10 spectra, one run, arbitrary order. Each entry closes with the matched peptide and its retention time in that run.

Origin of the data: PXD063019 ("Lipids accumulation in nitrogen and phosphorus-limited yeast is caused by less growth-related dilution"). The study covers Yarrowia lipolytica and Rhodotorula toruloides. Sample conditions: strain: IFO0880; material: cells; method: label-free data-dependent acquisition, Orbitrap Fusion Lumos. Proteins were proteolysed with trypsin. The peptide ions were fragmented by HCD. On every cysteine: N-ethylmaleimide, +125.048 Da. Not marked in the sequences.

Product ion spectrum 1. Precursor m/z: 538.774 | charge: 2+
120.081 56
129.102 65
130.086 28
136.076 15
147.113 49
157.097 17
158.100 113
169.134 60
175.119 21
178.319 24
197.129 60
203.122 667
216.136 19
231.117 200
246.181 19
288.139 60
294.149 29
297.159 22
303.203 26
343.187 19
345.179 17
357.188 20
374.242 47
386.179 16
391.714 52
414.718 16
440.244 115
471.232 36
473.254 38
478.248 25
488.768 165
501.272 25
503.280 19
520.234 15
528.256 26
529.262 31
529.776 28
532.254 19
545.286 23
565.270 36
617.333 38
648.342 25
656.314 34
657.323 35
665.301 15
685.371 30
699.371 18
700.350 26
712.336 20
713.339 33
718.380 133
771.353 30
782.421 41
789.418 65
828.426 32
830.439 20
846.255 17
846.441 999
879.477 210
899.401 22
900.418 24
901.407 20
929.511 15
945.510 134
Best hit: MVGATNEAGVK
Estimated confidence: secure, 99%
What each peak is:
129.102	y1-H2O
130.086	y1-NH3
147.113	y1
157.097	internal VG
203.122	a2
231.117	b2
246.181	y2
288.139	b3
303.203	y3
374.242	y4
414.718	y9-H2O 2+
473.254	y10 2+
503.280	y5
529.776	p-H2O 2+
617.333	y6
700.350	y7-H2O
718.380	y7
789.418	y8
828.426	y9-H2O
846.441	y9
945.510	y10
Eluted at 23.7 min

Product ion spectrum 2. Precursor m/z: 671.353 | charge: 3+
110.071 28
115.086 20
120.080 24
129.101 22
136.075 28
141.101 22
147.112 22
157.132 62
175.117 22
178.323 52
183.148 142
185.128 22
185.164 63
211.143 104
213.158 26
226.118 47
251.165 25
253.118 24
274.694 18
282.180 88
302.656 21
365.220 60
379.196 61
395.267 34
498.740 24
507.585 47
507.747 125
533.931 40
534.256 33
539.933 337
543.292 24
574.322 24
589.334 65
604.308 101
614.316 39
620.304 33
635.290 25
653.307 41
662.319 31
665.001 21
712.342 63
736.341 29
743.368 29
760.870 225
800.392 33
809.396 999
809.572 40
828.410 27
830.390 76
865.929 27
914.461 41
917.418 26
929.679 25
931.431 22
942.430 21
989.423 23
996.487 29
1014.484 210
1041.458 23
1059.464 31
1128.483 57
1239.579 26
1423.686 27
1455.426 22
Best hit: AIPLPPPSPQPSSEATAHSK
Estimated confidence: secure, 99%
What each peak is:
110.071	imm H
129.101	y1-H2O
147.112	y1
157.132	a2
183.148	internal IP-CO
185.128	b2
211.143	internal IP
226.118	internal PQ
282.180	b3
379.196	internal PPPS
395.267	b4
498.740	y10-H2O 2+
507.747	y10 2+
543.292	y5
589.334	internal PLPPPS
604.308	internal PPPSPQ
614.316	y6
620.304	y12 2+
712.342	y14 2+
743.368	y7
760.870	y15 2+
800.392	y16-H2O 2+
809.396	y16 2+
830.390	y8
865.929	y17 2+
914.461	y18 2+
917.418	y9
996.487	y10-H2O
1014.484	y10
1239.579	y12
1423.686	y14
Eluted at 45.4 min

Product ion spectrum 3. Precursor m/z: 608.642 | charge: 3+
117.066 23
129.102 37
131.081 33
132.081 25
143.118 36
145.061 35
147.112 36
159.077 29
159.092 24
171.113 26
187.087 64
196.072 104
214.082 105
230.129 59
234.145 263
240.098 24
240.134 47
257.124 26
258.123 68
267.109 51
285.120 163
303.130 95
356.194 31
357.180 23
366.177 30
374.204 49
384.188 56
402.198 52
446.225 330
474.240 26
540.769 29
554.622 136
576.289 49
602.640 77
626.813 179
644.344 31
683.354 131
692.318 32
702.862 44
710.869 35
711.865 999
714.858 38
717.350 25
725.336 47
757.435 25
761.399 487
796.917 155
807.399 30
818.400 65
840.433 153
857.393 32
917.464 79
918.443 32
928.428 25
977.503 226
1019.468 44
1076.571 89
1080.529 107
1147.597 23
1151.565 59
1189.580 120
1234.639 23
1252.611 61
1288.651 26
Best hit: GSSAVGLTAYVTRDPDSK
Estimated confidence: secure, 99%
What each peak is:
117.066	a2
129.102	y1-H2O
131.081	internal SA-CO
143.118	internal AV-CO
145.061	b2
147.112	y1
159.077	internal SA
171.113	internal AV
214.082	b3-H2O
234.145	y2
285.120	b4-H2O
303.130	b4
374.204	a5
384.188	b5-H2O
402.198	b5
446.225	y4
540.769	y9 2+
576.289	y10 2+
602.640	p-H2O 3+
626.813	y11 2+
683.354	y12 2+
702.862	y13-H2O 2+
711.865	y13 2+
717.350	y6
761.399	y14 2+
796.917	y15 2+
818.400	y7
840.433	y16 2+
917.464	y8
1080.529	y9
1151.565	y10
1252.611	y11
Eluted at 48.8 min

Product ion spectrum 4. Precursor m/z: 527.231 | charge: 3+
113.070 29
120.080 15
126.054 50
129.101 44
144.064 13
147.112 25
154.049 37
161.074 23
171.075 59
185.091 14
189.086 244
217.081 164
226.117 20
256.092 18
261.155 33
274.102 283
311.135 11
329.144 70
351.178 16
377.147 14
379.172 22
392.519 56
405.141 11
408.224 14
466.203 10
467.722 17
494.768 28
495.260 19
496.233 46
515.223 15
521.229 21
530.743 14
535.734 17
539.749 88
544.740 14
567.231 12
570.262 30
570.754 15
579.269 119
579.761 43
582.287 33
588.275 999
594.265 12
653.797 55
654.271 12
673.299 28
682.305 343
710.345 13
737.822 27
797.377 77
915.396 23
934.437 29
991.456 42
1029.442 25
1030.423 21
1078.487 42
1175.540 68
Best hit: SEGMPSGHSQSSFNK
Estimated confidence: secure, 99%
What each peak is:
120.080	imm F
129.101	y1-H2O
147.112	y1
185.091	internal PS
189.086	a2
217.081	b2
256.092	b3-H2O
261.155	y2
274.102	b3
377.147	a4
379.172	internal PSGH
405.141	b4
408.224	y3
466.203	internal PSGHS
467.722	y8 2+
495.260	y4
496.233	y9 2+
521.229	p-H2O 3+
530.743	y10-H2O 2+
539.749	y10 2+
579.269	y11-H2O 2+
579.761	y11-NH3 2+
582.287	y5
588.275	y11 2+
594.265	internal PSGHSQ
653.797	y12 2+
673.299	y13-H2O 2+
682.305	y13 2+
710.345	y6
737.822	y14-H2O 2+
797.377	y7
934.437	y8
991.456	y9
1078.487	y10
1175.540	y11
Eluted at 20.7 min

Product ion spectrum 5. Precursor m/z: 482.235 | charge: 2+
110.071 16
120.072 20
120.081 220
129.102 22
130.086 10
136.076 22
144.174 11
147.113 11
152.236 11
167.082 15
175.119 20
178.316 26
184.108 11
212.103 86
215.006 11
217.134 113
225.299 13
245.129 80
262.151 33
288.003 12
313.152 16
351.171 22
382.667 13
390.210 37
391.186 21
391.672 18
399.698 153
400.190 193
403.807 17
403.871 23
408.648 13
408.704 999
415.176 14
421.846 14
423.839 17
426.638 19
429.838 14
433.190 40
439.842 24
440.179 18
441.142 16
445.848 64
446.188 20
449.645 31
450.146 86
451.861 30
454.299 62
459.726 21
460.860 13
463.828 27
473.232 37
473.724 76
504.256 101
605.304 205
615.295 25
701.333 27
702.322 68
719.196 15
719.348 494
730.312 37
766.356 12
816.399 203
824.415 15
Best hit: FPNTNQSR
Estimated confidence: secure, 99%
What each peak is:
120.081	imm F
175.119	y1
184.108	internal PN-CO
212.103	internal PN
217.134	a2
245.129	b2
262.151	y2
313.152	internal PNT
351.171	y6-H2O 2+
390.210	y3
399.698	y7-H2O 2+
400.190	y7-NH3 2+
408.704	y7 2+
473.232	p-H2O 2+
473.724	p-NH3 2+
504.256	y4
605.304	y5
701.333	y6-H2O
702.322	b6
719.348	y6
816.399	y7
Eluted at 18.1 min

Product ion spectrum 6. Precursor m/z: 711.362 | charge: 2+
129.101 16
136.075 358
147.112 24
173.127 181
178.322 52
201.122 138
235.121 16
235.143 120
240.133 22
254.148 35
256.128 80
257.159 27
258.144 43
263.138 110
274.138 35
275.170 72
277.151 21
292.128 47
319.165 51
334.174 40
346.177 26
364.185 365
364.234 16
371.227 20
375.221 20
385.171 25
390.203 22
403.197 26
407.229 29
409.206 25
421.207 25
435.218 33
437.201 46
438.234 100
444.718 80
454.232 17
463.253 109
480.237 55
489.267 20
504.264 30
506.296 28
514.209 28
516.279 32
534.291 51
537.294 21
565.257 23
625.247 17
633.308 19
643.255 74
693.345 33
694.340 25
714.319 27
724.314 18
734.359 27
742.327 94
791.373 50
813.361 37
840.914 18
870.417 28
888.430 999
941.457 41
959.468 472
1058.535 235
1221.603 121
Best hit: SLYVAPGTEEEVK
Estimated confidence: secure, 99%
What each peak is:
129.101	y1-H2O
136.075	imm Y
147.112	y1
173.127	a2
201.122	b2
235.143	internal YV-CO
256.128	internal PGT
263.138	internal YV
277.151	internal LY
334.174	internal YVA
346.177	b3-H2O
364.185	b3
375.221	y3
385.171	internal PGTE
444.718	y8 2+
463.253	b4
480.237	y9 2+
504.264	y4
506.296	a5
514.209	internal PGTEE
516.279	b5-H2O
534.291	b5
633.308	y5
643.255	internal PGTEEE
734.359	y6
791.373	y7
870.417	y8-H2O
888.430	y8
941.457	y9-H2O
959.468	y9
1058.535	y10
1221.603	y11
Eluted at 44.0 min

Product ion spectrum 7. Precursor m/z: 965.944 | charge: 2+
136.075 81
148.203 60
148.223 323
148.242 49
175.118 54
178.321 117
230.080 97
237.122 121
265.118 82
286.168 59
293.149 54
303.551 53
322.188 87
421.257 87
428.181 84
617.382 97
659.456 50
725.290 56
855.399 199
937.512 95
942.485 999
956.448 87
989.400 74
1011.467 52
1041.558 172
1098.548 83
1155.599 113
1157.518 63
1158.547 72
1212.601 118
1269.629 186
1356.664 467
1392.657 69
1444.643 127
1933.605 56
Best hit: TYYM[Oxidation]SGGNVPCPVVFR
Estimated confidence: secure, 99%
What each peak is:
136.075	imm Y
175.118	y1
237.122	a2
265.118	b2
322.188	y2
421.257	y3
428.181	b3
617.382	y5
942.485	y7
989.400	b9
1041.558	y8
1155.599	y9
1212.601	y10
1269.629	y11
1356.664	y12
Eluted at 74.2 min

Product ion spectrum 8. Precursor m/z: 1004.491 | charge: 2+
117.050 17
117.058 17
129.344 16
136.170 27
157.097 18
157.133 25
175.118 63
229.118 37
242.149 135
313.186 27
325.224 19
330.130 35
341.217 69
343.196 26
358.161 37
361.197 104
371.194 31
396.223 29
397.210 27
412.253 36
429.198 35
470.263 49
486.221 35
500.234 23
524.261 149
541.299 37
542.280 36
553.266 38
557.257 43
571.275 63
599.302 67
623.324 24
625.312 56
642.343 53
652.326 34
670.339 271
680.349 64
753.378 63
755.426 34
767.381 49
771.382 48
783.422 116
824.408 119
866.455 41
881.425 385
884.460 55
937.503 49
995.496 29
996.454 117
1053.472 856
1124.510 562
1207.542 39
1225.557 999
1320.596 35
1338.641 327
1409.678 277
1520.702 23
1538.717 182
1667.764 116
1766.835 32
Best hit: GAIVEEAITAGDGGSGVYWR
Estimated confidence: secure, 99%
What each peak is:
157.097	internal GV
175.118	y1
229.118	internal VE
242.149	b3
330.130	internal EEA
341.217	b4
343.196	internal ITAG
358.161	internal VEE
361.197	y2
429.198	internal VEEA
470.263	b5
524.261	y3
599.302	b6
623.324	y4
642.343	a7
652.326	b7-H2O
670.339	b7
680.349	y5
755.426	a8
767.381	y6
783.422	b8
824.408	y7
866.455	b9-H2O
881.425	y8
937.503	b10-H2O
996.454	y9
1053.472	y10
1124.510	y11
1207.542	y12-H2O
1225.557	y12
1338.641	y13
1409.678	y14
1520.702	y15-H2O
1538.717	y15
1667.764	y16
1766.835	y17
Eluted at 70.1 min

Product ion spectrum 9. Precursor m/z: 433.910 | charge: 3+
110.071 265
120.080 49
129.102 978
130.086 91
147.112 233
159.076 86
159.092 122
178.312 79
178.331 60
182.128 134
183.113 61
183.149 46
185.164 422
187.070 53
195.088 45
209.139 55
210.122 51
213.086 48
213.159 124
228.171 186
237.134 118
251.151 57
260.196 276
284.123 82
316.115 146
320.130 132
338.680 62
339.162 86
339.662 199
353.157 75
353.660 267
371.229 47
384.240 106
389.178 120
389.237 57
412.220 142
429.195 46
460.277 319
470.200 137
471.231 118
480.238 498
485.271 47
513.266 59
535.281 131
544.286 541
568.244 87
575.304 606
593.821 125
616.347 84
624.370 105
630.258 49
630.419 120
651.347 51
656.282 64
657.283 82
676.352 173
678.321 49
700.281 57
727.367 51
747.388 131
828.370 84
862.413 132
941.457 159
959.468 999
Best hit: IVKPDATDAEIK
Estimated confidence: secure, 99%
What each peak is:
129.102	y1-H2O
130.086	y1-NH3
147.112	y1
159.076	internal DA-CO
185.164	a2
187.070	internal DA
213.086	internal PD
213.159	b2
228.171	internal VK
260.196	y2
284.123	internal PDA
316.115	internal DAE
338.680	y6 2+
371.229	y3-H2O
389.237	y3
412.220	internal KPDA
429.195	internal DAEI
460.277	y4
471.231	y9-H2O 2+
480.238	y9 2+
535.281	y10-H2O 2+
544.286	y10 2+
575.304	y5
593.821	y11 2+
624.370	b6
676.352	y6
747.388	y7
862.413	y8
941.457	y9-H2O
959.468	y9
Eluted at 29.4 min

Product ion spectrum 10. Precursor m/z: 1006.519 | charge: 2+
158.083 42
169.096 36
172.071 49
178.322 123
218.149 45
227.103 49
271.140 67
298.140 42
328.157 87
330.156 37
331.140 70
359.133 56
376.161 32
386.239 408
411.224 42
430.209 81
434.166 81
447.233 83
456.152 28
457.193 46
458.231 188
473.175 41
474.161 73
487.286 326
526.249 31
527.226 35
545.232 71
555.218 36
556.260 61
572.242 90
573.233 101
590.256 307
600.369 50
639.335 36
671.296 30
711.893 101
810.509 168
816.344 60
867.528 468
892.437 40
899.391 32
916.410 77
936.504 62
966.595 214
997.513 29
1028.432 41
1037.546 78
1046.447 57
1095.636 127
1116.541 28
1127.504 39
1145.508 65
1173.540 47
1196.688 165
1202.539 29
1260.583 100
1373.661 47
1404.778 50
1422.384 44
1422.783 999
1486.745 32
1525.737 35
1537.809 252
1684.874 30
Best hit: VGNGFDPETEVGPLITPAAK
Estimated confidence: secure, 99%
What each peak is:
169.096	internal PA
172.071	internal GN
218.149	y2
227.103	internal PE
271.140	b3
328.157	b4
376.161	internal GNGF
386.239	y4
434.166	internal NGFD
457.193	internal PETE
487.286	y5
556.260	internal PETEV
572.242	b6-H2O
573.233	b6-NH3
590.256	b6
600.369	y6
711.893	y14 2+
810.509	y8
816.344	b8
867.528	y9
899.391	b9-H2O
966.595	y10
997.513	p-H2O 2+
1028.432	b10-H2O
1046.447	b10
1095.636	y11
1127.504	b11-H2O
1145.508	b11
1196.688	y12
1202.539	b12
1404.778	y14-H2O
1422.783	y14
1525.737	b15
1537.809	y15
1684.874	y16
Eluted at 73.1 min